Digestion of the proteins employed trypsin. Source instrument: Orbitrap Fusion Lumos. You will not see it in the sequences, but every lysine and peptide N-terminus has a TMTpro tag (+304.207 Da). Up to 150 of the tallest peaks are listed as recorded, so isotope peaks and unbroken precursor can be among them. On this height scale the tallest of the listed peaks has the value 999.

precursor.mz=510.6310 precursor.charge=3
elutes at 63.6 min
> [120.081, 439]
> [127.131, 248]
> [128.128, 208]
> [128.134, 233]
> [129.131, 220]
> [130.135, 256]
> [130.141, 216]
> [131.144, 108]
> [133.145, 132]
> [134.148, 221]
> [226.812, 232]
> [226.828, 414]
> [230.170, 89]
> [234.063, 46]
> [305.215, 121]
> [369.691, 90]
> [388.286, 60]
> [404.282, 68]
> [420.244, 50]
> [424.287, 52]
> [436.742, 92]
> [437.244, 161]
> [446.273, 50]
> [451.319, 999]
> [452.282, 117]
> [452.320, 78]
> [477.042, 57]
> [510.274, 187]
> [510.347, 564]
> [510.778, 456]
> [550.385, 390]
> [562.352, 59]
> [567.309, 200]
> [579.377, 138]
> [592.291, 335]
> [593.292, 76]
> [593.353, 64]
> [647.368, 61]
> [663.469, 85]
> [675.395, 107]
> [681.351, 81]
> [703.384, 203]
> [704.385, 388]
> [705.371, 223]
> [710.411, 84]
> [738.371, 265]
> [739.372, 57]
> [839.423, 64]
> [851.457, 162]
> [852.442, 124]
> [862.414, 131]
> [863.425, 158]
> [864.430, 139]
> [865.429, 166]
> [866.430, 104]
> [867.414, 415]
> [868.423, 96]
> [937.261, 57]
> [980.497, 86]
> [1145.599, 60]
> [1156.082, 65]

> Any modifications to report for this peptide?
No reportable modification.

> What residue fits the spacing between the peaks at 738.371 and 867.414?
It works out to 129.043, which fits glutamate (E) (residue mass 129.043).

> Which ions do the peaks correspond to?
y1 451.319; imm(F) 120.081; b5 867.414; y2 550.385; b4 738.371; reporter 130.135; reporter 127.131; reporter 128.134; reporter 134.148; reporter 129.131; reporter 130.141; reporter 128.128; b2 567.309; reporter 133.145; intact tag 305.215; b1 452.282; reporter 131.144; b5 M+1 868.423; b6 980.497; y3 663.469; b3 681.351; y1 M+1 452.320; a5 839.423; b4 M+1 739.372; a1 424.287

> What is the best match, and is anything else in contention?
FDNGELVK
Conf.: 99%

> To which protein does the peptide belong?
Uncharacterized protein (Bd2534, Q6MK76), residues 249 to 256.